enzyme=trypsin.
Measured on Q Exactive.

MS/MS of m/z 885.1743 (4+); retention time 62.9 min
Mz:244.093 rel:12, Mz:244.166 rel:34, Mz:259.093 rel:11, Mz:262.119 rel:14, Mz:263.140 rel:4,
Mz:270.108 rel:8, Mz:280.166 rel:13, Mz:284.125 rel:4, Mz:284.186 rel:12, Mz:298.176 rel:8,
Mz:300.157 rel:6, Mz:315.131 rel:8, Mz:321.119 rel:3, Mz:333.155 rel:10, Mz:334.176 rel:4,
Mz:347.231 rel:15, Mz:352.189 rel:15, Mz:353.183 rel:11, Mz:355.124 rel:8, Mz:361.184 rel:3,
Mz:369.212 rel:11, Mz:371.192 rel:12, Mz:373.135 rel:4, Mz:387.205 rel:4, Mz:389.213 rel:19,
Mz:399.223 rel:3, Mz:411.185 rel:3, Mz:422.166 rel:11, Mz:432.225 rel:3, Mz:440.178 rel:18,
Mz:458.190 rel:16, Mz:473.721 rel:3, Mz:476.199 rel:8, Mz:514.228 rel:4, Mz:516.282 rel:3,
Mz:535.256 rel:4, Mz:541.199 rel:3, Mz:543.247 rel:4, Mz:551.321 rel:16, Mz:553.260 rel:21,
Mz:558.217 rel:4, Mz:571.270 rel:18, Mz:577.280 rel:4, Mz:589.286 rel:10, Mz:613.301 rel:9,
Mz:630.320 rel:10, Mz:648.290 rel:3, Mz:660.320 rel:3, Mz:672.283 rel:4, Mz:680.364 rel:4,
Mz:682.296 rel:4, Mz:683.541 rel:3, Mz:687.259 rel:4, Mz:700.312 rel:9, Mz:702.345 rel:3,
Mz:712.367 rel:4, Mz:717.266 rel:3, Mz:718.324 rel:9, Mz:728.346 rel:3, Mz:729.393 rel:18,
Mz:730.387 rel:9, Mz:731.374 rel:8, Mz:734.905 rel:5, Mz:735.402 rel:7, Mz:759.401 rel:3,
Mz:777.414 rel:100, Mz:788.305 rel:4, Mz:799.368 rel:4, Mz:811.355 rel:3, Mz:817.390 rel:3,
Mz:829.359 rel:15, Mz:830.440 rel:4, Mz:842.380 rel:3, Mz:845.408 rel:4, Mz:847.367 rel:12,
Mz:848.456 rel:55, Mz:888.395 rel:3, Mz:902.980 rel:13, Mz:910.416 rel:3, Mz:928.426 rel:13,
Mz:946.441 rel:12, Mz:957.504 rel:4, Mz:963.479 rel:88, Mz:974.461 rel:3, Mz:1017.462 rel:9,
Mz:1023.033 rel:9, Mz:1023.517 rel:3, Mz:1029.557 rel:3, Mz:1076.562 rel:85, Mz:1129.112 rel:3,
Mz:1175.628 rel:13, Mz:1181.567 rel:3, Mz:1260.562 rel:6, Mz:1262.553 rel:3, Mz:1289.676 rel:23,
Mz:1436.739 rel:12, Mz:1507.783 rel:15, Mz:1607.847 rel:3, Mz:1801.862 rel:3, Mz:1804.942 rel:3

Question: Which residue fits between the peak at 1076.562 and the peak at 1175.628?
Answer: The difference is 99.066, which corresponds to valine (V), residue mass 99.068.

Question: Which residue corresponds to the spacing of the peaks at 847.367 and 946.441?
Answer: It works out to 99.074, which fits valine (V) (residue mass 99.068).

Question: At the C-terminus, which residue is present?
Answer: Lysine (K).

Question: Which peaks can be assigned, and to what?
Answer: internal NE = 244.093, internal EE = 259.093, internal FN = 262.119, b3-18 = 270.108, internal PTV-18 = 280.166, internal DAP = 284.125, internal PTV = 298.176, internal EVA = 300.157, internal ANE = 315.131, internal AFN = 333.155, y3 = 347.231, internal FNV = 361.184, internal PTVA = 369.212, internal EGGE = 373.135, y7^2+ = 389.213, internal TPTV = 399.223, internal VAFN = 432.225, b5-18 = 458.190, b5 = 476.199, internal PTVAF = 516.282, y5 = 551.321, b6-18 = 571.270, b6 = 589.286, y6 = 680.364, b7-18 = 700.312, b7 = 718.324, y7-18 = 759.401, y7 = 777.414, b8-18 = 829.359, y8-18 = 830.440, b8 = 847.367, y8 = 848.456, y17^2+ = 902.980, b9-18 = 928.426, b9 = 946.441, y9 = 963.479, b10 = 1017.462, y10 = 1076.562, y11 = 1175.628, b12 = 1260.562, y12 = 1289.676, y13 = 1436.739, y14 = 1507.783, y17 = 1804.942

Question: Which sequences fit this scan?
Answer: EASSTIEEVANEGGEETPTVAFNVLDAPEGFTVK
P(correct): 99%